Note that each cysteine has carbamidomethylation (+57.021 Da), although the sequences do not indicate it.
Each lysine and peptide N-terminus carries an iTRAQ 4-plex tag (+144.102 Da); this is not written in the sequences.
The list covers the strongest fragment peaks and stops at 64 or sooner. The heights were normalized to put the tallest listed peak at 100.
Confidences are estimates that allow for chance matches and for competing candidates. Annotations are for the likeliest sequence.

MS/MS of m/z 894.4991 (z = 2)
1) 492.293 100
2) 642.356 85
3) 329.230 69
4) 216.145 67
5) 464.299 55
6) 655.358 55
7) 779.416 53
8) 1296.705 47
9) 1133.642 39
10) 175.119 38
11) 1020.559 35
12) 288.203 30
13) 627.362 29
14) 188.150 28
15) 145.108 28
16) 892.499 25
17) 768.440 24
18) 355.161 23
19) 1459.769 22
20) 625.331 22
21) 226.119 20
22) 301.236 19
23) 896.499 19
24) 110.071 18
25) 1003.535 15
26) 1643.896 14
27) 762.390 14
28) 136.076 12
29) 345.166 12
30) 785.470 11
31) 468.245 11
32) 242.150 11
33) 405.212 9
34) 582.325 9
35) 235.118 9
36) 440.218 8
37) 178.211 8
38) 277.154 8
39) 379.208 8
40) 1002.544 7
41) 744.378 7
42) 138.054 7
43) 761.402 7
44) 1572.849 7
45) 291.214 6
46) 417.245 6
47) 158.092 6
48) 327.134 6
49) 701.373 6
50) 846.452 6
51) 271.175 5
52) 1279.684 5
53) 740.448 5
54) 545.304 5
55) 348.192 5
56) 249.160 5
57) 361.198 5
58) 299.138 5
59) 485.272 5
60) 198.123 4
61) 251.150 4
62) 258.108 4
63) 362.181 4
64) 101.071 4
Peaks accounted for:
175.119 → y1
288.203 → y2
417.245 → y3
545.304 → y4
642.356 → y5
779.416 → y6
892.499 → y7
1020.559 → y8
1133.642 → y9
1296.705 → y10
1459.769 → y11
1572.849 → y12
216.145 → b1
329.230 → b2
492.293 → b3
655.358 → b4
768.440 → b5
896.499 → b6
158.092 → y1-17
271.175 → y2-17
625.331 → y5-17
761.402 → y6-18
762.390 → y6-17
1002.544 → y8-18
1003.535 → y8-17
1279.684 → y10-17
188.150 → a1
301.236 → a2
464.299 → a3
627.362 → a4
740.448 → a5
198.123 → int PQ-28
226.119 → int PQ
235.118 → int HP
242.150 → int LQ
249.160 → int LY-28
251.150 → int IH
258.108 → int QE
277.154 → int LY
299.138 → int YY-28
327.134 → int YY
355.161 → int PQE
379.208 → int QIH
405.212 → int YLQ
440.218 → int LYY
468.245 → int PQEL
101.071 → imm(Q)
110.071 → imm(H)
136.076 → imm(Y)
145.108 → tag ion
Proposed peptide: ALYYLQIHPQELR (confidence 0.99)
PTMs: only the fixed ones
Chemical formula: C81[13C]3H130N21[15N]O21
Precursor error: -0.9 ppm
Intensity explained: 92%
Bond coverage: 12 of 12
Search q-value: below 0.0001
Residues the ladder does not order: none

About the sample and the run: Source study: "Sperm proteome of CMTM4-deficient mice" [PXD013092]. Sample organism: Mus musculus. Sample details: material: sperm; itraq mix: Cmtm4 knockout and wild type. The enzyme used for digestion was trypsin. Mass spectrometer used: Q Exactive.